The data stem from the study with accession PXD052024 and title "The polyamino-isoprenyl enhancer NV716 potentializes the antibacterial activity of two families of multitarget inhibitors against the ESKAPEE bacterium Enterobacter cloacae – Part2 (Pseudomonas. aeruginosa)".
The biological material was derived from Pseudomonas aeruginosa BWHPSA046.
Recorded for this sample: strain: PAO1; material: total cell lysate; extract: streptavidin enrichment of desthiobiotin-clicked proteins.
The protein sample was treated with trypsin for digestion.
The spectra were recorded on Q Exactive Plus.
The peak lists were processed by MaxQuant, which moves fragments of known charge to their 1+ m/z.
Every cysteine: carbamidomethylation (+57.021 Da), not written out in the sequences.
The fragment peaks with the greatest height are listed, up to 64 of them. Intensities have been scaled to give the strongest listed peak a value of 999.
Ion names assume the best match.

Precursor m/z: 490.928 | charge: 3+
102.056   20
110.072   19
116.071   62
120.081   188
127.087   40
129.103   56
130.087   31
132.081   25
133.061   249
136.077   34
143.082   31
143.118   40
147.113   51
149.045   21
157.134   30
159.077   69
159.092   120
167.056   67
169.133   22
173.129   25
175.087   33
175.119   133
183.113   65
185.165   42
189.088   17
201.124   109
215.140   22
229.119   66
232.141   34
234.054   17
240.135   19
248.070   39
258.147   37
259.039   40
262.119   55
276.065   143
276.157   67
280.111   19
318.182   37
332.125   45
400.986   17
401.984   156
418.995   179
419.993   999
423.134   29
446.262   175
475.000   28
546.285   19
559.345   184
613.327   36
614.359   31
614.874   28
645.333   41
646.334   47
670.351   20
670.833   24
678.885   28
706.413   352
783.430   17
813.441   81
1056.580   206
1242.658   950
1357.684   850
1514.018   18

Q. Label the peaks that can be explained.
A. 175.119 (y1); 546.285 (y4); 813.441 (y7); 1056.580 (y9); 1242.658 (y10); 1357.684 (y11); 229.119 (b2); 670.833 (y11-NH3 2+); 201.124 (a2); 102.056 (immonium E); 159.092 (immonium W)

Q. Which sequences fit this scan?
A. LDWSRPAVELER
Confidence: fairly confident, 90%

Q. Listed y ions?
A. y1, y4, y7, y9, y10 and y11.

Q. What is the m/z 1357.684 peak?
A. mz=1357.684; ion=y11; description=the last 11 residues (DWSRPAVELER), charge 1+

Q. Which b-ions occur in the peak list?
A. b2.

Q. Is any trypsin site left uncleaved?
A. No missed cleavages.